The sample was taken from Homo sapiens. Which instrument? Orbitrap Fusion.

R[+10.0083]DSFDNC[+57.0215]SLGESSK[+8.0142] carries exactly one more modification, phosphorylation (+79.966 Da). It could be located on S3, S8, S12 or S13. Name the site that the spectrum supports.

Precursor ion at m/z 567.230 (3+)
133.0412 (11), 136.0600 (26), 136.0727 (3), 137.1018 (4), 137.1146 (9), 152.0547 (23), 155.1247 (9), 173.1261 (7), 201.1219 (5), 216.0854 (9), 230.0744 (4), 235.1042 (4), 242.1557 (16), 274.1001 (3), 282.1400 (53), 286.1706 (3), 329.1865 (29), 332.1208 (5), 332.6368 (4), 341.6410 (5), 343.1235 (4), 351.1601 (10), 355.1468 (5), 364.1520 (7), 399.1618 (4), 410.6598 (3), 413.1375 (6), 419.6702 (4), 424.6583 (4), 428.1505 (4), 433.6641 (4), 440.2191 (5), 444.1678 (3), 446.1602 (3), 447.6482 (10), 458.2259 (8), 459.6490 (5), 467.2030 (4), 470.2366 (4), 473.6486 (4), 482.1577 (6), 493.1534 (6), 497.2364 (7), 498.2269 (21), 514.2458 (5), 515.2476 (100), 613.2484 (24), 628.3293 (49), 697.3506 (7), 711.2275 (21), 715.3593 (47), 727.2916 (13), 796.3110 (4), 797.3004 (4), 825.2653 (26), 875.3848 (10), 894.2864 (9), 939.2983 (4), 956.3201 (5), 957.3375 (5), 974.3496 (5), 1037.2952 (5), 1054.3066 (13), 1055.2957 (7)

The site that agrees with b5 at 711.2275, y7 at 715.3593 and b6 at 825.2653 is S3 and not S8. Checked against y5 at 515.2476, y6 at 628.3293 and y7 at 715.3593: S3 fits, no fit for S12. Modification at S3 explains y5 at 515.2476, y6 at 628.3293 and y7 at 715.3593; modification at S13 does not. S3 is the modified position, so the peptide reads R[+10.0083]DS[+79.9663]FDNC[+57.0215]SLGESSK[+8.0142].

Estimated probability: 0.99
Ion assignments: y1 at 155.12, y2 at 242.16, y3 at 329.19, y4 at 458.23, y5 at 515.25, y6 at 628.33, y7 at 715.36, y8 at 875.38, b2 at 282.14, b5 at 711.23, b6 at 825.27, b6^2 at 413.14, b7^2 at 493.15, y1-H2O at 137.11, y4-H2O at 440.22, y5-H2O at 497.24, y7-H2O at 697.35, b3-H3PO4 at 351.16, b4-H3PO4 at 498.23, b5-H3PO4 at 613.25, b6-H3PO4 at 727.29, b6-H3PO4^2 at 364.15, b7-H3PO4^2 at 444.17, b8-H3PO4 at 974.35, b8-H2O at 1054.31, b8-NH3 at 1055.30, internal SL-CO at 173.13, internal SL at 201.12, internal DN at 230.07, internal GES at 274.10, imm. C(cam) at 133.04